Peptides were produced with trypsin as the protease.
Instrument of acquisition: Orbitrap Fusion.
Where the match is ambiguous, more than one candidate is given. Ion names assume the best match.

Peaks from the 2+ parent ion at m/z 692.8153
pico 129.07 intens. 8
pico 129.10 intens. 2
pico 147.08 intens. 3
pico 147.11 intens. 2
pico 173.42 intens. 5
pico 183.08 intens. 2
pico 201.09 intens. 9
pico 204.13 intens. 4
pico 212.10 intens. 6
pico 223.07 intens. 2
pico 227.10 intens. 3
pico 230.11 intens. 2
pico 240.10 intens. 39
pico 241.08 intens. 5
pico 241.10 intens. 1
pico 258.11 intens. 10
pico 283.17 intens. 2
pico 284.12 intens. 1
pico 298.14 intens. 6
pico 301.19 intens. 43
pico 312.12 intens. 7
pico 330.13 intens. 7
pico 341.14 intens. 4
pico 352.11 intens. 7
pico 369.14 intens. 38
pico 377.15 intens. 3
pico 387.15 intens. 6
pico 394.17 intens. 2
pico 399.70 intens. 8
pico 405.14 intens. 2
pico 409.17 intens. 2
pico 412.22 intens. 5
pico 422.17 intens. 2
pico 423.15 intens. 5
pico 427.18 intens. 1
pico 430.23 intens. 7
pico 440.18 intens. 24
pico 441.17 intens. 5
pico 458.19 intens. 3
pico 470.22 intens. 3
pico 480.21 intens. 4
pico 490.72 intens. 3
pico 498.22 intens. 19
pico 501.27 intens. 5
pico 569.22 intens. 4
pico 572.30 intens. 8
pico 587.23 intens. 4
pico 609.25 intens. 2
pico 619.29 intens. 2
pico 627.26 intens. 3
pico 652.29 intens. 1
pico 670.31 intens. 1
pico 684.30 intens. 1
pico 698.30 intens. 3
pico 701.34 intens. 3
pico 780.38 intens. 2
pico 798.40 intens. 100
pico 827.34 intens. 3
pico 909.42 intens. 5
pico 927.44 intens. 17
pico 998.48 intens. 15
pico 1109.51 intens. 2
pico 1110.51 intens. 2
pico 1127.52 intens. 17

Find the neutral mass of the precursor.
1383.616 Da, the result of (m/z minus 1.00728) times 2.

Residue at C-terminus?
K = lysine.

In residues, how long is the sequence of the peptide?
Residues: 13.

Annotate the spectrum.
- y1-18, 129.10
- y1, 147.11
- int(EA-18), 183.08
- int(EA), 201.09
- y2, 204.13
- int(EP), 227.10
- a2, 230.11
- b2-18, 240.10
- b2-17, 241.08
- b2, 258.11
- y3-18, 283.17
- int(EPG), 284.12
- int(AEP), 298.14
- y3, 301.19
- int(EAE-18), 312.12
- int(EAE), 330.13
- b3-18, 369.14
- b3, 387.15
- y8^2, 399.70
- y4-18, 412.22
- y4, 430.23
- b4-18, 440.18
- b4, 458.19
- int(PEAAE), 498.22
- y5, 501.27
- b5-18, 569.22
- y6, 572.30
- b5, 587.23
- y12-18^2, 619.29
- p-17^2, 684.30
- y7, 701.34
- y8-18, 780.38
- y8, 798.40
- y9-18, 909.42
- y9, 927.44
- y10, 998.48
- y11-18, 1109.51
- y11, 1127.52

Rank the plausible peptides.
EQEAEPEAAEPGK
Assignment confidence: firm, 99%
Close rivals: none

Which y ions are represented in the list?
y1, y2, y3, y4, y5, y6, y7, y8, y9, y10 and y11.

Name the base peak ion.
mz=798.40; ion=y8; description=the last 8 residues (PEAAEPGK), charge 1+

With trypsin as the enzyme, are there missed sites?
No missed sites.